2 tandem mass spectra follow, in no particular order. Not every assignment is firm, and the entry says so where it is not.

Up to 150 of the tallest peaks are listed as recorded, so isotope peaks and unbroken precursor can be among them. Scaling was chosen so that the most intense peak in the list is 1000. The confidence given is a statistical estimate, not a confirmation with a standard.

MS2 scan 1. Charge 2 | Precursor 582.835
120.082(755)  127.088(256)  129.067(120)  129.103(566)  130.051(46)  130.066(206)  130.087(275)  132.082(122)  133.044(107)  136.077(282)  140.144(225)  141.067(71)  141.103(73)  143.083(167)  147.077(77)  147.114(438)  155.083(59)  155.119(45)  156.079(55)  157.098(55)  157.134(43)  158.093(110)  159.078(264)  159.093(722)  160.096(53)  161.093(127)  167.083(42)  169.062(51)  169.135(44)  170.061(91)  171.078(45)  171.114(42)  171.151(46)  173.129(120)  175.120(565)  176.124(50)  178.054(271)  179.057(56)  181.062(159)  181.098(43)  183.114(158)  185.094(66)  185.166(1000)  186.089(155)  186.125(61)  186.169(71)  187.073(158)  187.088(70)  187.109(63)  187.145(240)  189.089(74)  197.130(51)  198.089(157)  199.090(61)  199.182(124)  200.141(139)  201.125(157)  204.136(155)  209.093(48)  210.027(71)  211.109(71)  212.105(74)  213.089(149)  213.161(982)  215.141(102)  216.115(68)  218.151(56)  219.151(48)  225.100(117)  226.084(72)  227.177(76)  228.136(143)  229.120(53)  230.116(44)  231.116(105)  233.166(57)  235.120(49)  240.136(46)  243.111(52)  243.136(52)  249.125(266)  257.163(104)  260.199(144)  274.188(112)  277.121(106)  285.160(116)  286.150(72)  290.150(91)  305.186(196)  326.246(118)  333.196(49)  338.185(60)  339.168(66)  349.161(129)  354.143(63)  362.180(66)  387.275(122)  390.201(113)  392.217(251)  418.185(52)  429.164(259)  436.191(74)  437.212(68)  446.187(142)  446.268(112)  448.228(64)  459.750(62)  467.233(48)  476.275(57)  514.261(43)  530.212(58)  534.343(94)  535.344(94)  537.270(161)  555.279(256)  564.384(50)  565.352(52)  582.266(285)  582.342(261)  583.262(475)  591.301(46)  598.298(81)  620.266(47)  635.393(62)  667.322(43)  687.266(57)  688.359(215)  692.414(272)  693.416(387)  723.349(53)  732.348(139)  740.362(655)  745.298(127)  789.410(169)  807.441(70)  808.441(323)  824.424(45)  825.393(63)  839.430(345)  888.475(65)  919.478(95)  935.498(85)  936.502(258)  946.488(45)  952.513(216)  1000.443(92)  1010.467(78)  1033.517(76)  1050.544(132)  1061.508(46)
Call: no confident match

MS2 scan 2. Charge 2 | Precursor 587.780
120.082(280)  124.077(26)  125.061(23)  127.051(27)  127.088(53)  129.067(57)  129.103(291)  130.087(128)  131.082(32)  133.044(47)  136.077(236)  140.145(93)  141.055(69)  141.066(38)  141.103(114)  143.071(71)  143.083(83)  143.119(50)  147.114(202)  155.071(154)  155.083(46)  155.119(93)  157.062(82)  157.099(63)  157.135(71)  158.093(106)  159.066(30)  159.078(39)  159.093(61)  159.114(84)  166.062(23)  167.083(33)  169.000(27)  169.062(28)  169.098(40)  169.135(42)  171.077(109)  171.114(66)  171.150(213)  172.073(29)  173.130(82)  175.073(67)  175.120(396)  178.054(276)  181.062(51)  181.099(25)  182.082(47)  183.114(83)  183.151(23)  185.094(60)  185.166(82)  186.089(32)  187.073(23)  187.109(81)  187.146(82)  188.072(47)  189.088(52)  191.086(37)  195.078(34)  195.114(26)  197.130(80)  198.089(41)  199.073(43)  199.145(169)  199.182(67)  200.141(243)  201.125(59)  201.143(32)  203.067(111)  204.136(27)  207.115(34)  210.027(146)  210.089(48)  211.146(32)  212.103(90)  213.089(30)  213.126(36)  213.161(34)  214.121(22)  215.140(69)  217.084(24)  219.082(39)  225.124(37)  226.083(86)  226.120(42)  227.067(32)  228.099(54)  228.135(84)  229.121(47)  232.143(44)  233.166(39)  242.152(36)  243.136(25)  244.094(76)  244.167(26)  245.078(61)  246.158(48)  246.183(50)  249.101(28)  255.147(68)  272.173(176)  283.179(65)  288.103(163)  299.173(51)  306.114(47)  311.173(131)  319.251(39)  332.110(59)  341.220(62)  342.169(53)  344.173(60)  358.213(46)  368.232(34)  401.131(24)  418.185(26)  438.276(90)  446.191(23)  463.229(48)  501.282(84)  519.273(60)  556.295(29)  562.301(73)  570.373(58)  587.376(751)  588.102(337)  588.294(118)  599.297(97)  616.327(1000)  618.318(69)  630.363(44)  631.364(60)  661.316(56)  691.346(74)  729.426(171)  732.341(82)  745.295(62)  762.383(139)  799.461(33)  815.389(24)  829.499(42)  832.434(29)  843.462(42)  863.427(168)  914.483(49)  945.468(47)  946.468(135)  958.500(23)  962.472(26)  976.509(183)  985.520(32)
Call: SDENIPGGVMR (0.70); or none of these (0.30)
Fragment assignments: y1 +R at 175.120, y5 at 519.273, y6 +P at 616.327, y8 +NI at 843.462, b2 +SD at 203.067, b3 +E at 332.110, y1-NH3 at 158.093, y6-NH3 at 599.297, a2 at 175.073

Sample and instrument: Species: Homo sapiens. Experimental condition: strain: Jurkat clone E6-1; material: cells; medium: RPMI-1640 with 10% FBS. The protease here was trypsin. These spectra were measured on Q Exactive. These are deconvoluted peaks, so an ion of higher charge, the precursor included, can appear at its 1+ m/z.